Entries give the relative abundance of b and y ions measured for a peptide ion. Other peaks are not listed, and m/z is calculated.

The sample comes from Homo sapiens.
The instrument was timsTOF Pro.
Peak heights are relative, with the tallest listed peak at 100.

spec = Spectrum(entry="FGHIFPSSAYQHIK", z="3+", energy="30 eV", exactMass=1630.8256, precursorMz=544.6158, mzs=[260.197, 342.156, 344.692, 380.211, 397.256, 455.240, 515.769, 525.314, 602.309, 688.378, 714.375, 759.415, 846.447, 933.479, 944.462, 1030.532], intensities=[99, 100, 50, 85, 54, 98, 84, 57, 79, 45, 23, 82, 47, 47, 60, 44], ann=["y2", "b3", "y5++", "y6++", "y3", "b4", "y9++", "y4", "b5", "y5", "y12++", "y6", "y7", "y8", "b9", "y9"])

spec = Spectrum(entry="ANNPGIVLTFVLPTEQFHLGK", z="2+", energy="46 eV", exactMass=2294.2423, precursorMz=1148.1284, mzs=[300.130, 454.204, 454.277, 567.289, 601.346, 666.357, 729.404, 779.441, 858.447, 880.489, 1027.557, 1056.547, 1126.625, 1169.631, 1268.700, 1516.816, 1629.900], intensities=[81, 30, 65, 91, 33, 89, 30, 89, 15, 100, 46, 67, 58, 57, 53, 12, 49], ann=["b3", "b5", "y4", "b6", "y5", "b7", "y6", "b8", "y7", "b9", "b10", "y9", "b11", "y10", "y11", "y13", "y14"])

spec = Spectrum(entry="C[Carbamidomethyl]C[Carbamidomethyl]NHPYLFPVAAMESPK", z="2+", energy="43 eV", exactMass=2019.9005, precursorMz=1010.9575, mzs=[244.166, 321.069, 435.112, 572.170, 591.281, 662.318, 669.223, 733.355, 832.286, 832.423, 929.476, 945.371, 1076.544, 1092.439, 1189.629, 1288.560, 1352.692, 1359.597, 1430.634, 1449.745], intensities=[47, 43, 85, 100, 75, 25, 40, 30, 32, 42, 67, 52, 23, 55, 20, 10, 60, 41, 43, 29], ann=["y2", "b2", "b3", "b4", "y5", "y6", "b5", "y7", "b6", "y8", "y9", "b7", "y10", "b8", "y11", "b10", "y12", "b11", "b12", "y13"])